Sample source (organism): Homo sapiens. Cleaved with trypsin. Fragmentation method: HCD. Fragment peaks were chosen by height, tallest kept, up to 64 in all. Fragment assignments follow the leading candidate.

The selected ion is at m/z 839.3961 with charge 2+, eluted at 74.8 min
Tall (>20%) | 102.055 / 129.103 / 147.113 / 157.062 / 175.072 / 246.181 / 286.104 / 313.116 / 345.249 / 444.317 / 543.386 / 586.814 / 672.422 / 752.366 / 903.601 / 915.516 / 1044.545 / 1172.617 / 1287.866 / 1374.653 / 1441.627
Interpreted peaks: y1 = 147.11, y2 = 246.18, y3 = 345.25, y4 = 444.32, y5 = 543.39, y6 = 672.42, y8 = 915.52, y9 = 1044.55, y10 = 1172.62, y10^2 = 586.81, y12 = 1374.65, y13^2 = 752.37, b2 = 175.07, y1-H2O = 129.10, b2-H2O = 157.06, b3-H2O = 286.10, imm. E = 102.06
What it could be:
1) SSEN(deam)SQEDQEVVVVK (95%)
Modifications: deamidation on N4
Chemical formula: C68H112N18O31
Theoretical neutral mass: 1676.7741 Da
Share of listed intensity explained: 89%
Source protein: Rho GTPase-activating protein 18 (ARHGAP18, Q8N392)
Species: Homo sapiens
Neutral mass: 1676.778 Da